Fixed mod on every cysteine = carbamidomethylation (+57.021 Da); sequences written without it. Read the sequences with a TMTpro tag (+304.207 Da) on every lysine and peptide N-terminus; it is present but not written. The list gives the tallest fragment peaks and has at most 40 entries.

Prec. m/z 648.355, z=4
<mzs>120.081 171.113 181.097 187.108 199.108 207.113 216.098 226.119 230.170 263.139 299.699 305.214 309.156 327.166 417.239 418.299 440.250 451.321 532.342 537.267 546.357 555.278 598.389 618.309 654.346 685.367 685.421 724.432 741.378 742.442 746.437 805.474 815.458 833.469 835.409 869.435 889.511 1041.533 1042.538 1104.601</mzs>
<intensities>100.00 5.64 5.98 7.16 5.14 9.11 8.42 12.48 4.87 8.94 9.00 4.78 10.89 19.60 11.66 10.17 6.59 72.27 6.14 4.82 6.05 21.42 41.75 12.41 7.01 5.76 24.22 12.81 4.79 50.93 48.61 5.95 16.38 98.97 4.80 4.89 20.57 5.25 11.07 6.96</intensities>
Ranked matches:
#1 LGGDVSPTQIDVSQFGSFK | 0.99
Formula: C104[13C]14H186N24[15N]4O36 | Monoisotopic mass: 2589.3936 Da | Share of listed intensity explained: 85% | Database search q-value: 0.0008 | Organism: Mus musculus | Order not shown by the fragments: D4-V5, P7-V12, S13-Q14
Peak labels: 451.321 [y1] | 598.389 [y2] | 299.699 [y2++] | 685.421 [y3] | 742.442 [y4] | 889.511 [y5] | 1104.601 [y7] | 418.299 [b1] | 532.342 [b3] | 746.437 [b5] | 833.469 [b6] | 724.432 [y4-H2O] | 815.458 [b6-H2O] | 805.474 [a6] | 171.113 [int PT-CO] | 181.097 [int PT-H2O] | 187.108 [int VS] | 199.108 [int PT] | 216.098 [int SQ] | 309.156 [int PTQ-H2O] | 327.166 [int PTQ] | 440.250 [int PTQI] | 555.278 [int PTQID] | 654.346 [int PTQIDV] | 120.081 [imm(F)] | 305.214 [cleaved tag]

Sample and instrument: The material is from Mus musculus. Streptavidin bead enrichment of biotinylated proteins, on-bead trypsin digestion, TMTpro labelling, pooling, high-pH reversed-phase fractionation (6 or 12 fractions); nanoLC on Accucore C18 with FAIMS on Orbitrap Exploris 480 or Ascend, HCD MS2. Sample conditions: extract: streptavidin-enriched biotinylated proteins; fraction: fraction 8. The proteins had been digested by trypsin. Fragmented by HCD.